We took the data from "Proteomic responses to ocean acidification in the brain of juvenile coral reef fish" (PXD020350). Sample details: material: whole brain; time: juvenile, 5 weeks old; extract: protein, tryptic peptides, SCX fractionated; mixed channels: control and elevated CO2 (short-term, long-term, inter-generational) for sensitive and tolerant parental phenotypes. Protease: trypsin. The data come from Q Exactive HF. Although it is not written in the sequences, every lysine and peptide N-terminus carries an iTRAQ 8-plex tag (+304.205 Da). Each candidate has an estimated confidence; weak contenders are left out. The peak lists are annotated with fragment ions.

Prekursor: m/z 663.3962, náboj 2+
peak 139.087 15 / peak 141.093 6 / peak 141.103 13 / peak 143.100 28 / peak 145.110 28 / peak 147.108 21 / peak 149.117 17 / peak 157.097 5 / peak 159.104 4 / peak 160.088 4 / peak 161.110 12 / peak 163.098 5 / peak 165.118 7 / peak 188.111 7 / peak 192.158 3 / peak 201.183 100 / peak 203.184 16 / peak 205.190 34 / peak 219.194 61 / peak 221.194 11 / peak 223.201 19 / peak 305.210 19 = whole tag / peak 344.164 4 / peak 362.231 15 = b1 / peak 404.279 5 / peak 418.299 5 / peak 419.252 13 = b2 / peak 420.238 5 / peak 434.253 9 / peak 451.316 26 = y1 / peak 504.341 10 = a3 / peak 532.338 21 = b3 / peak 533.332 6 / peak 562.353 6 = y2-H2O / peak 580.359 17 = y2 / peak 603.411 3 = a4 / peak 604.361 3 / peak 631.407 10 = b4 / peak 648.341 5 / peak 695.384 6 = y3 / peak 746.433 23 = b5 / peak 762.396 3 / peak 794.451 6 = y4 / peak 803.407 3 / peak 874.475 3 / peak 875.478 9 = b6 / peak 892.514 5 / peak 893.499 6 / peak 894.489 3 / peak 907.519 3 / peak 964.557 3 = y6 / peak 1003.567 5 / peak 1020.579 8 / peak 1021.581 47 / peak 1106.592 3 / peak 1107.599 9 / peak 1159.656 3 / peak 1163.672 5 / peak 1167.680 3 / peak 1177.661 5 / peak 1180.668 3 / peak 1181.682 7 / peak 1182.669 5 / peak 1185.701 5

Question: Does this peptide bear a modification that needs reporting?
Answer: No, none.

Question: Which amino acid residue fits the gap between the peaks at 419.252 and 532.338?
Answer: Observed difference: 113.086. Matching residue: leucine or isoleucine (L/I). Residue mass: 113.084.

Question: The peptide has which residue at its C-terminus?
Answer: K, lysine.

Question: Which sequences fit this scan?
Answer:
#1 GGLVDEK (confident)

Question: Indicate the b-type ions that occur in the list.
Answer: b1, b2, b3, b4, b5 and b6.

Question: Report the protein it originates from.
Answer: C-terminal-binding protein 2 (A0A3Q1HY54), residues 1033 to 1039; it is shared, with other genes numbering 5.

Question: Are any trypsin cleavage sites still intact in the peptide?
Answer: It has none.